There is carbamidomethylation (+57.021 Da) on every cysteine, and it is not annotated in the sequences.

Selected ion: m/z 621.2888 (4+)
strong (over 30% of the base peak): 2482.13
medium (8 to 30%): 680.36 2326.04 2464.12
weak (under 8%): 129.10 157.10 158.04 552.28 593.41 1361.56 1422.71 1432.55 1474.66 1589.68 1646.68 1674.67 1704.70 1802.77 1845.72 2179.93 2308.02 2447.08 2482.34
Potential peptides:
  GVDDLDFFIGDEAIEKPTYATK with a calcium ion in place of two protons (+37.947 Da); the site is not settled - 40%
  another sequence or form - 60%
Assignments:
680.36: y6
2326.04: y20
157.10: b2
1432.55: b13
1674.67: b15
1802.77: b16
2308.02: y20-H2O
129.10: a2
1646.68: a15
2482.13: prec

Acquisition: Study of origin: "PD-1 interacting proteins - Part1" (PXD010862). The sample was sourced from Mus musculus. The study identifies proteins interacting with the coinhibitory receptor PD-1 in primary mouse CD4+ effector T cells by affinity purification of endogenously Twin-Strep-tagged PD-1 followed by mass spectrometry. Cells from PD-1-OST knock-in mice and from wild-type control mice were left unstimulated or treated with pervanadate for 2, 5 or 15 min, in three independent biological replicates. The sample: material: CD4+ effector T cells; extract: Strep-Tactin affinity purification of PD-1 complexes. The digestion used trypsin. MS instrument: Orbitrap Fusion Lumos. Charge deconvolution was applied to those fragments whose charge was readable.